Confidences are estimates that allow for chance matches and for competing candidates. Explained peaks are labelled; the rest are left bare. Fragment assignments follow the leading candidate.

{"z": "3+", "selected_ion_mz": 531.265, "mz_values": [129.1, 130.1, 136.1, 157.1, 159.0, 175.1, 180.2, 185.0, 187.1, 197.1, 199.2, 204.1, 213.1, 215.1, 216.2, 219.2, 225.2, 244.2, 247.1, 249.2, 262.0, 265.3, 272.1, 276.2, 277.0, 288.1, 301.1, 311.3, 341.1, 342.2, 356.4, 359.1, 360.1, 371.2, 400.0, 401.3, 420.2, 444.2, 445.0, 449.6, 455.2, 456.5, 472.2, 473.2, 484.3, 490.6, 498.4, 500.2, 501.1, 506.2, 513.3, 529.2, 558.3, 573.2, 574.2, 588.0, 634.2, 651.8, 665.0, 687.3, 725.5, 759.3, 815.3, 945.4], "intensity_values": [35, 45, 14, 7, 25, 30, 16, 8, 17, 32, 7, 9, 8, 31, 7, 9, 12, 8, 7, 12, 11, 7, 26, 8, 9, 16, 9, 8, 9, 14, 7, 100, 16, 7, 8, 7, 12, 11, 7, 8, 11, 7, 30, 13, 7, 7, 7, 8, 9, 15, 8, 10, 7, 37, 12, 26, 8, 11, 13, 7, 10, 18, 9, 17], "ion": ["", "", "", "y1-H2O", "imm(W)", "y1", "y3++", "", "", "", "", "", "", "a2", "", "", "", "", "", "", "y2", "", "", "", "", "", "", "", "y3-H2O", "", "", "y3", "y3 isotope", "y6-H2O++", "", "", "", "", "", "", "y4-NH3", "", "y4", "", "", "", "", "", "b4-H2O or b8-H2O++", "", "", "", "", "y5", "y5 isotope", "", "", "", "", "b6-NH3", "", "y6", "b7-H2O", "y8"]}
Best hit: EIEM(+15.99)KGEWTLPSR
Confidence: firm, 99%
Chemical formula: C69H110N18O23S
Calculated monoisotopic mass: 1590.7712 Da
Intensity explained: 43%
Bond coverage: 7 of 12
From protein: Palmitoyl-protein thioesterase ABHD10, mitochondrial (Abhd10, Q6PE15)
Organism: Mus musculus

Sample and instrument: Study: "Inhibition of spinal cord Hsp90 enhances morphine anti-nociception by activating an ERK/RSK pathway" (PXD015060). Taxonomy: Mus musculus. Recorded for this sample: material: spinal cord lysate; extract: SDS-PAGE gel slice, in-gel trypsin digest. Run on Orbitrap Fusion Lumos. Expect fragment mass errors of up to 0.5 m/z.